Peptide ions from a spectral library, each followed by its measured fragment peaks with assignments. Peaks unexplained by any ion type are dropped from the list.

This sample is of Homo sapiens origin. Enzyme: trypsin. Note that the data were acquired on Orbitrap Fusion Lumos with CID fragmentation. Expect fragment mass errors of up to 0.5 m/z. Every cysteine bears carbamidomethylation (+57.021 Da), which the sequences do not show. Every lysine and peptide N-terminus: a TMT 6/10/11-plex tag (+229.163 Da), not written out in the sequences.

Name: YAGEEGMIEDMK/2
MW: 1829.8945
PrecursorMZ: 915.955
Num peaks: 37
365.28 40 a1
376.32 98 y1
393.29 123 b1
436.36 28 a2
464.32 107 b2
507.37 714 y2
521.31 61 b3
604.36 19 y3-H2O
622.46 221 y3
650.35 199 b4
733.45 26 y4-H2O
751.48 211 y4
779.44 268 b5
836.56 131 b6
837.69 45 b6 isotope
864.51 115 y5
907.02 128 p-H2O^2
939.54 51 a7
967.52 186 b7
995.54 63 y6
1052.65 366 y7
1053.83 18 y7 isotope
1080.60 163 b8
1163.64 47 y8-H2O
1181.66 216 y8
1182.63 20 y8 isotope
1209.66 183 b9
1210.56 27 b9 isotope
1292.65 23 y9-H2O
1306.63 28 b10-H2O
1310.67 49 y9
1324.66 999 b10
1325.66 77 b10 isotope
1367.68 238 y10
1438.75 297 y11
1439.86 25 y11 isotope
1455.73 104 b11
Confidence: 99%

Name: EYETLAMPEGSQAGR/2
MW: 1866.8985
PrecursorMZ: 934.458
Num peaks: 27
331.28 78 a1
359.17 262 b1
522.31 154 b2
575.37 549 y6
623.30 101 a3
651.34 365 b3
724.38 99 a4
734.46 87 b4-H2O
752.41 419 b4
753.43 230 b4 isotope
784.41 140 y8-NH3
801.45 999 y8
837.52 124 a5
847.50 194 b5-H2O
865.54 766 b5
915.43 153 y9-NH3
936.51 64 b6
1003.54 437 y10
1039.55 62 a7
1067.59 524 b7
1116.55 132 y11
1200.64 95 y12-NH3
1217.69 317 y12
1293.59 100 b9
1329.68 64 y13-NH3
1346.67 106 y13
1509.70 113 y14
Confidence: 99%

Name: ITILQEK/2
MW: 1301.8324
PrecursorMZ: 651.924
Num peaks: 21
315.29 173 a1
343.25 380 b1
376.31 412 y1
426.29 54 b2-H2O
444.36 319 b2
487.33 30 y2-H2O
505.40 311 y2
529.44 86 a3
539.43 131 b3-H2O
557.41 423 b3
615.39 42 y3-H2O
616.36 90 y3-NH3
633.43 453 y3
643.15 366 p-H2O^2
670.51 313 b4
746.51 669 y4
798.61 210 b5
859.59 317 y5
927.65 313 b6
960.65 999 y6
961.58 66 y6 isotope
Confidence: 99%

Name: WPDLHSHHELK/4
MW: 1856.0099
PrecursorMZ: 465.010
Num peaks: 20
372.96 102 y7^3
376.34 118 y1
377.38 15 y1 isotope
378.35 118 y4^2
404.70 174 y8-H2O^3
410.69 999 y8^3
416.42 33 b1
439.80 31 b5^2
457.00 136 b9^3
489.36 150 y2
490.42 172 y6^2
542.91 38 b7-H2O^2
551.90 59 b7^2
558.83 56 y7^2
606.42 29 y8-H2O^2
618.40 54 y3
619.48 14 y3 isotope
620.43 81 b8^2
628.39 459 b3
629.34 89 b3 isotope
Confidence: 99%

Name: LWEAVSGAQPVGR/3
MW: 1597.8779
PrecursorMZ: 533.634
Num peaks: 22
214.79 40 y4^2
232.18 58 y2
343.26 39 b1
365.41 100 b4^2
386.48 397 y8^2
428.26 837 y4
429.32 274 y4 isotope
458.57 377 b6^2
478.06 692 b7-H2O^2
487.06 170 b7^2
522.57 999 b8^2
528.02 121 p-H2O^3
556.25 272 y5
557.32 133 y5 isotope
586.66 140 b9^2
627.34 104 y6
658.39 40 b3
684.60 295 b11^2
729.46 194 b4
771.42 172 y8
828.50 211 b5
915.63 50 b6
Confidence: 99%